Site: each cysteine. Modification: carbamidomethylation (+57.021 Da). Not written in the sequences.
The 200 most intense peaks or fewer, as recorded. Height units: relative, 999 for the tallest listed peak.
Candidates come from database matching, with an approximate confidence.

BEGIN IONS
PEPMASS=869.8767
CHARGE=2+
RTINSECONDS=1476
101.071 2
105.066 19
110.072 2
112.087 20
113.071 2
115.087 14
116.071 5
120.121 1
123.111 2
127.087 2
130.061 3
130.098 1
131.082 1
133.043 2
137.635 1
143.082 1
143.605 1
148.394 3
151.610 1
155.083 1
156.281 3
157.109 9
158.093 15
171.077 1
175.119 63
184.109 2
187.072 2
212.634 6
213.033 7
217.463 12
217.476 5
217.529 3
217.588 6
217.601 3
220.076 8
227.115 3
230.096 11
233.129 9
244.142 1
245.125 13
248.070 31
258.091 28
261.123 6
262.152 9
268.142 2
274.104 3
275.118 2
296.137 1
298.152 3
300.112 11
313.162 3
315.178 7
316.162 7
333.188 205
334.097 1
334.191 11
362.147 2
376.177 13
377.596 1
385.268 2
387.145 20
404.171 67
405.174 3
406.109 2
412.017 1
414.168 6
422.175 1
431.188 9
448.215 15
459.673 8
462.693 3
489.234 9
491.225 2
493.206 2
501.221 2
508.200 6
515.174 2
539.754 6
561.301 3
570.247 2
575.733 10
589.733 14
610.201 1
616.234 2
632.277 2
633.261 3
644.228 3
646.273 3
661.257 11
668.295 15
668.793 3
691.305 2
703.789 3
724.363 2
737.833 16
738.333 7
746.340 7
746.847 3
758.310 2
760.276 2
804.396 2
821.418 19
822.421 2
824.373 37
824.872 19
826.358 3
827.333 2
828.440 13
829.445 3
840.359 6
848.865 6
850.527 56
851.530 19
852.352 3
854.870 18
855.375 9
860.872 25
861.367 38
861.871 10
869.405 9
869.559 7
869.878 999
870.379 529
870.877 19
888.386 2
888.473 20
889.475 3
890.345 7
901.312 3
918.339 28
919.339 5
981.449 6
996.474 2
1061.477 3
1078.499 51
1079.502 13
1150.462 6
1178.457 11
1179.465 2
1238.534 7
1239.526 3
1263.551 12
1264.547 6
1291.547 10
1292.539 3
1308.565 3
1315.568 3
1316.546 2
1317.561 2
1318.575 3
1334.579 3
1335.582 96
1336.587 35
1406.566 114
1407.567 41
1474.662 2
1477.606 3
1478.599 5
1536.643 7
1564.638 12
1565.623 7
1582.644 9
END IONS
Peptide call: SCRPCPCPYIDASR
How sure: secure
Modifications: only the fixed ones; Elemental formula: C70H111N23O23S3; Intensity explained: 87%; Bonds covered: 13 of 13; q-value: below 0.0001; Protein's organism: Homo sapiens; Measured neutral mass: 1737.739 Da
Identified fragments: prec^2 (869.878), prec^2 iso1 (870.379), y3 (333.188), b11 (1406.566), y11 (1335.582), b3 (404.171), y1 (175.119), y9 (1078.499), b11 iso1 (1407.567), prec-17^2 (861.367), y11 iso1 (1336.587), b2 (248.070), b7 (918.339), internal PC (258.091), prec-18^2 (860.872), b3-17 (387.145), immonium R-17 (112.087), prec^2 iso2 (870.877), y7 (821.418), y12-17^2 (737.833), y4 (448.215), y11^2 (668.295), y1-17 (158.093), b9^2 (589.733), a3 (376.177), y2-17 (245.125), y9 iso1 (1079.502), b13 (1564.638), a10 (1263.551), b5 (661.257), b9 (1178.457), y3 iso1 (334.191), internal PC-28 (230.096), prec-17^2 iso1 (861.871), b10 (1291.547), internal PYID (489.234), y1-18 (157.109), y2 (262.152), y4-17 (431.188), internal PY-28 (233.129), b7^2 (459.673), a2 (220.076), y3-18 (315.178), y12-17^2 iso1 (738.333), a7 (890.345), y10 (1238.534), y12^2 (746.340), y3-17 (316.162), a13 (1536.643), b8^2 (508.200), y8 (981.449), a10 iso1 (1264.547), y9^2 (539.754), a9 (1150.462), internal PY (261.123), b12 iso1 (1478.599), b7 iso1 (919.339), y5 (561.301), y12^2 iso1 (746.847), b10 iso1 (1292.539), b12 (1477.606), b10^2 (646.273), y13^2 (826.358), y9-17 (1061.477), b3 iso1 (405.174), y11^2 iso1 (668.793), a5 (633.261), b5-17 (644.228), b7-17 (901.312), internal DAS (274.104), b11^2 (703.789), y10 iso1 (1239.526), immonium C(cam) (133.043), internal PCPC (515.174), b9 iso1 (1179.465), y7-17 (804.396), b6 (758.310), y7 iso1 (822.421), y12-17 (1474.662), y8^2 (491.225), y6 (724.363), internal DA (187.072), b4 (501.221), y2-18 (244.142)

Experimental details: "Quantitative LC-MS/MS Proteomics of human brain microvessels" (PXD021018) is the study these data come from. Sample organism: Homo sapiens. Recorded for this sample: material: brain microvessels; extract: tryptic peptides (FASP). Digestion was done with trypsin. Measured on Q Exactive HF (HCD).